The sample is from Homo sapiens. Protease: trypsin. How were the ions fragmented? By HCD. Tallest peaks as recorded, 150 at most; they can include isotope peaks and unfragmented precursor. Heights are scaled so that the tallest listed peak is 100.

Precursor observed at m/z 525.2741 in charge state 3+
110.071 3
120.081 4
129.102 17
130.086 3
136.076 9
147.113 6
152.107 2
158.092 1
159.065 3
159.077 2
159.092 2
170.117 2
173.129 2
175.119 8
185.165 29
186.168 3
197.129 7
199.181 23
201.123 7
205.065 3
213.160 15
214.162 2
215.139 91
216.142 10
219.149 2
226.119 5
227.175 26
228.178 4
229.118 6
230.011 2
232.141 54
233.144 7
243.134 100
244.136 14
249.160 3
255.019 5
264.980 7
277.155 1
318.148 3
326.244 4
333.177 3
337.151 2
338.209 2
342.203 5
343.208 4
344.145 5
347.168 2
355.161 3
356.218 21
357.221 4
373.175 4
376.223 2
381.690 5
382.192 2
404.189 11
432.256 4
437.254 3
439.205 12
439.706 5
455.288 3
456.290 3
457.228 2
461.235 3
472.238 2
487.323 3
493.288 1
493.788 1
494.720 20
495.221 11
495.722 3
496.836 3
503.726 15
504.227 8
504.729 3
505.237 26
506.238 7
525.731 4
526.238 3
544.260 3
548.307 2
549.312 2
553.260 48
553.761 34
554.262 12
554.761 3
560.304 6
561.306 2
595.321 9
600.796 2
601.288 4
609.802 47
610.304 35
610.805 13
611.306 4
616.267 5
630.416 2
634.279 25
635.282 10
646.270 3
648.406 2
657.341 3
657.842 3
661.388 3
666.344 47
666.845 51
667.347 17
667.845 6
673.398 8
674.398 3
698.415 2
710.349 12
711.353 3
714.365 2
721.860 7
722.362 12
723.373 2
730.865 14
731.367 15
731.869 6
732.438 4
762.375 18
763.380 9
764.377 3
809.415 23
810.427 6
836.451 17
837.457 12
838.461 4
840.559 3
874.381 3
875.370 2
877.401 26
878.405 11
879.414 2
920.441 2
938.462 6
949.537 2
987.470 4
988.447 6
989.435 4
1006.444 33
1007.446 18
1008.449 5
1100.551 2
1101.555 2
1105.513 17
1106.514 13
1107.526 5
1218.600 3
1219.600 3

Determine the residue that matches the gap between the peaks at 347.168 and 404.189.
Taking the difference yields 57.021, in agreement with glycine (G), residue mass 57.021.

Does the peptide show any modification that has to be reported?
Nope.

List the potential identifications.
LEILVEDKETGDGR - very high, 99%

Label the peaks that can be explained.
y1-NH3+ = 158.092 | internal-TG = 159.077 | y1+ = 175.119 | internal-LV-CO = 185.165 | internal-LV-CO M+1 = 186.168 | internal-IL-CO = 199.181 | internal-VE-CO = 201.123 | internal-LV = 213.160 | internal-LV M+1 = 214.162 | a2+ = 215.139 | a2+ M+1 = 216.142 | internal-IL = 227.175 | internal-IL M+1 = 228.178 | internal-VE = 229.118 | y2+ = 232.141 | y2+ M+1 = 233.144 | b2+ = 243.134 | b2+ M+1 = 244.136 | internal-ILV = 326.244 | b3-H2O+ = 338.209 | internal-LVE = 342.203 | internal-VED = 344.145 | y3+ = 347.168 | b3+ = 356.218 | b3+ M+1 = 357.221 | y7-NH3++ = 373.175 | y7++ = 381.690 | y7++ M+1 = 382.192 | y4+ = 404.189 | y8++ = 439.205 | y8++ M+1 = 439.706 | internal-EILV = 455.288 | internal-LVED = 457.228 | internal-VEDK = 472.238 | y9-H2O++ = 494.720 | y9-H2O++ M+1 = 495.221 | y9-H2O++ M+2 = 495.722 | y9++ = 503.726 | y9++ M+1 = 504.227 | y9++ M+2 = 504.729 | y5+ = 505.237 | y5+ M+1 = 506.238 | y10-H2O++ = 544.260 | y10++ = 553.260 | y10++ M+1 = 553.761 | y10++ M+2 = 554.262 | y10++ M+3 = 554.761 | y11-H2O++ = 600.796 | y11-NH3++ = 601.288 | y11++ = 609.802 | y11++ M+1 = 610.304 | y11++ M+2 = 610.805 | y11++ M+3 = 611.306 | y6-H2O+ = 616.267 | y6+ = 634.279 | y6+ M+1 = 635.282 | y12-H2O++ = 657.341 | y12-H2O++ M+1 = 657.842 | y12++ = 666.344 | y12++ M+1 = 666.845 | y12++ M+2 = 667.347 | y12++ M+3 = 667.845 | y13-H2O++ = 721.860 | y13-H2O++ M+1 = 722.362 | y13++ = 730.865 | y13++ M+1 = 731.367 | y13++ M+2 = 731.869 | y7+ = 762.375 | y7+ M+1 = 763.380 | y7+ M+2 = 764.377 | y8+ = 877.401 | y8+ M+1 = 878.405 | y8+ M+2 = 879.414 | y9+ = 1006.444 | y9+ M+1 = 1007.446 | y9+ M+2 = 1008.449 | y10+ = 1105.513 | y10+ M+1 = 1106.514 | y10+ M+2 = 1107.526 | y11+ = 1218.600 | y11+ M+1 = 1219.600

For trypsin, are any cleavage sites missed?
Yes; the enzyme missed 1, after K8.

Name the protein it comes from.
Mediator of RNA polymerase II transcription subunit 14 (MED14, O60244), residues 250 to 263.

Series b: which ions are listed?
b2 and b3.